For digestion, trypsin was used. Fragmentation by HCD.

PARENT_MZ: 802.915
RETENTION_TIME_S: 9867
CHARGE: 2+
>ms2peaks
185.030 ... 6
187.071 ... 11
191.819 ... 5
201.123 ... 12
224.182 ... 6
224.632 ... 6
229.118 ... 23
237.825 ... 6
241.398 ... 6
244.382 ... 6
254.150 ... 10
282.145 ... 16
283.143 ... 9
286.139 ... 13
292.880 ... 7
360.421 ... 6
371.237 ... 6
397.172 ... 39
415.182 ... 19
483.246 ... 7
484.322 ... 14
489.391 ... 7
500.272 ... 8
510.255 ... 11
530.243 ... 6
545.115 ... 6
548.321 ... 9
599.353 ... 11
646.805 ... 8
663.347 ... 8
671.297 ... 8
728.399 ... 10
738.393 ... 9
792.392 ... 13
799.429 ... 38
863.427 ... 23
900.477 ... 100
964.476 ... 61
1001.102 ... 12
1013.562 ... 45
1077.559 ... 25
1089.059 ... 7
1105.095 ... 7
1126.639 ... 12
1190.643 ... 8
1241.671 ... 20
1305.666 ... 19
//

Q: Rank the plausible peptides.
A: EGIDLLTAEDILM(ox)R - 99%

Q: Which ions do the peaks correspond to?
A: 900.477 (y8-64) | 964.476 (y8) | 1013.562 (y9-64) | 397.172 (b4-18) | 799.429 (y7-64) | 1077.559 (y9) | 863.427 (y7) | 1241.671 (y11-64) | 415.182 (b4) | 1305.666 (y11) | 282.145 (b3-18) | 484.322 (y4-64) | 286.139 (int. GID) | 792.392 (y6) | 1126.639 (y10-64) | 510.255 (b5-18) | 187.071 (b2) | 599.353 (y5-64) | 548.321 (y4) | 738.393 (y13(2+)) | 1190.643 (y10) | 663.347 (y5) | 371.237 (y3-64)